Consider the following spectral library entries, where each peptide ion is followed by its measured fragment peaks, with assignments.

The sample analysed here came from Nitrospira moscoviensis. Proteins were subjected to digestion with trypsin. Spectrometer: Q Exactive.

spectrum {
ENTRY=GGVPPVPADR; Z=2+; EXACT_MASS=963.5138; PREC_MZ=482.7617
"Ion m/z","height","ion"
"70.065","84","imm(P)"
"72.081","70","imm(V)"
"72.202","4",""
"72.206","3",""
"72.263","1",""
"74.060","4",""
"84.045","2",""
"84.081","4",""
"86.096","14",""
"87.055","1","a2"
"87.079","1",""
"98.060","2",""
"101.071","2",""
"102.055","1",""
"104.053","1",""
"110.071","2",""
"112.087","3","imm(R-NH3)"
"114.091","1",""
"115.049","1","b2"
"116.070","2",""
"120.080","1",""
"123.080","2",""
"126.054","5",""
"127.086","1",""
"129.102","5",""
"130.086","2",""
"136.075","3",""
"147.112","2",""
"155.080","1",""
"155.117","1",""
"157.108","1","y1-H2O"
"158.091","2","y1-NH3"
"167.117","2","int PP-CO"
"169.096","2","int PA"
"169.132","20","int VP-CO"
"170.091","2",""
"175.118","26","y1"
"182.079","2",""
"185.091","3",""
"186.123","3","a3"
"187.143","2",""
"188.102","1",""
"195.112","7","int PP"
"196.107","1","b3-H2O"
"197.127","19","int VP"
"198.086","3",""
"199.071","1",""
"203.120","4",""
"209.063","1",""
"212.102","3",""
"213.086","2",""
"214.118","7","b3"
"216.097","1",""
"229.620","8",""
"231.115","2",""
"253.116","1",""
"279.153","2","y5 2+"
"283.175","1","a4"
"284.122","2","int PAD"
"288.200","1",""
"294.180","11","int VPP"
"301.057","1",""
"311.168","3","b4"
"315.199","2",""
"327.680","19","y6 2+"
"342.126","1",""
"346.181","2",""
"348.224","2",""
"376.206","100","y7 2+"
"376.661","2",""
"398.199","2",""
"435.256","3",""
"441.204","5","y4-NH3"
"445.227","1",""
"458.233","54","y4"
"474.263","2",""
"485.521","1",""
"536.306","5",""
"555.324","1",""
"557.300","10","y5"
"573.327","1",""
"577.294","5","int PPVPAD"
"595.302","1",""
"637.349","6",""
"654.353","54","y6"
"733.388","2","y7-H2O"
"734.380","2","y7-NH3"
"750.427","2",""
"751.283","1",""
"751.406","20","y7"
"836.333","1",""
}
Chance of being right: 99%